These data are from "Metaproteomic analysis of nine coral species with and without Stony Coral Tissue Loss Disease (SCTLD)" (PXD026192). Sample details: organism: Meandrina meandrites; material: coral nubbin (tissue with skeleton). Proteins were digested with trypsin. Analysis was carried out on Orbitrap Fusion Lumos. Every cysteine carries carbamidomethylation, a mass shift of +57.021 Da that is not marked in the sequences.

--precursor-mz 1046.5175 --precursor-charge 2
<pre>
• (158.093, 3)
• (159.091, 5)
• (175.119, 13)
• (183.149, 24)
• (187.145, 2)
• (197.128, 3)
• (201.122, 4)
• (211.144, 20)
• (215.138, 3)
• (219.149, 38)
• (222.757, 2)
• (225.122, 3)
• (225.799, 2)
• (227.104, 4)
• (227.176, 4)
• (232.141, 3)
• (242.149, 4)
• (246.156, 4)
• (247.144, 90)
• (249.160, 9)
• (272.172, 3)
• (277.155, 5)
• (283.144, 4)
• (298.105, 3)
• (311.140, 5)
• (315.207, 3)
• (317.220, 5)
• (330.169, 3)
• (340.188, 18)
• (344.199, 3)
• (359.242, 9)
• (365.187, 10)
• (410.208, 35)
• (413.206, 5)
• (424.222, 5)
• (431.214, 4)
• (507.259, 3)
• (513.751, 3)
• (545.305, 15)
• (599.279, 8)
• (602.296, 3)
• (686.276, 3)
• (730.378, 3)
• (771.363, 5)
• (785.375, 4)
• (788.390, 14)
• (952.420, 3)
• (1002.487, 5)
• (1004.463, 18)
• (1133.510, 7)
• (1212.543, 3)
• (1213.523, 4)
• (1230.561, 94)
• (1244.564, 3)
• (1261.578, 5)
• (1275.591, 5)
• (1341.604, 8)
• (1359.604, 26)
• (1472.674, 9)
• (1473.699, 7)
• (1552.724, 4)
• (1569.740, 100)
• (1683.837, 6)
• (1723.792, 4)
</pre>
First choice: VFYLPIEPESENEGEIAR, probability 0.99
Modifications: none; Mass error: +2.1 ppm; Explained intensity: 81%; Neutral mass: 2091.020 Da
Fragment assignments: 158.09 [y1-NH3]; 175.12 [y1]; 183.15 [internal LP-CO]; 211.14 [internal LP]; 219.15 [a2]; 227.10 [internal EP]; 246.16 [y2]; 247.14 [b2]; 249.16 [internal YL-CO]; 277.16 [internal YL]; 283.14 [internal FY-CO]; 311.14 [internal FY]; 340.19 [internal PIE]; 359.24 [y3]; 410.21 [b3]; 424.22 [internal FYL]; 545.31 [y5]; 771.36 [y7-NH3]; 785.38 [y14++]; 788.39 [y7]; 1004.46 [y9]; 1133.51 [y10]; 1212.54 [y11-H2O]; 1213.52 [y11-NH3]; 1230.56 [y11]; 1341.60 [y12-H2O]; 1359.60 [y12]; 1472.67 [y13]; 1552.72 [y14-NH3]; 1569.74 [y14]